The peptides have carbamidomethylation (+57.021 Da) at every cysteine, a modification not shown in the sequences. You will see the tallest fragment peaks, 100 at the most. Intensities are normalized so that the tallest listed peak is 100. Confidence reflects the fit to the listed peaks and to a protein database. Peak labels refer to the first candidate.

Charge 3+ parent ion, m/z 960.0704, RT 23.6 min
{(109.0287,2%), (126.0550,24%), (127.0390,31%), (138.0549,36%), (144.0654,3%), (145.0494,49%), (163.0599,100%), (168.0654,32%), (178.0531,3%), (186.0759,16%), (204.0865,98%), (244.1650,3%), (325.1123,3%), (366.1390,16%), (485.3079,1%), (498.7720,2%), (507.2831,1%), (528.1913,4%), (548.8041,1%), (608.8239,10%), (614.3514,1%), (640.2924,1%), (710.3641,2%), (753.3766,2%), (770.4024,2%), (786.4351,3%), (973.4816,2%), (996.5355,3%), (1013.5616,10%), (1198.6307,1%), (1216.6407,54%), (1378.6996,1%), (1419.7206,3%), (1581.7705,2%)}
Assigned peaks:
204.0865  oxonium HexNAc
1216.6407  Y1
138.0549  oxonium HexNAc fragment
168.0654  oxonium HexNAc-2H2O
366.1390  oxonium HexHexNAc
186.0759  oxonium HexNAc-H2O
1013.5616  Y0
608.8239  Y1 2+
528.1913  oxonium Hex2HexNAc
244.1650  y(2)
144.0654  oxonium HexNAc fragment
786.4351  y(7)
1419.7206  Y2
710.3641  Y2 2+
753.3766  b(7)-NH3
1581.7705  Y3
770.4024  b(7)
507.2831  Y0 2+
485.3079  y(4)
614.3514  y(5)
640.2924  b(6)-NH3
Candidate: IN(HexNAc2Hex9)ATEQLPK
Certainty: strong
Chemical formula: C114H192N14O70; Explained intensity: 57%; Bonds covered: 4 of 8; Observed mass: 2877.189 Da

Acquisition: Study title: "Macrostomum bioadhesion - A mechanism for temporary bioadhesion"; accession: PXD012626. Sample species: Macrostomum lignano. Sample details: strain: DV1; material: adhesive footprints. Digestion of the proteins employed trypsin. The peptide ions were fragmented by HCD; the mass spectrometer was Q Exactive.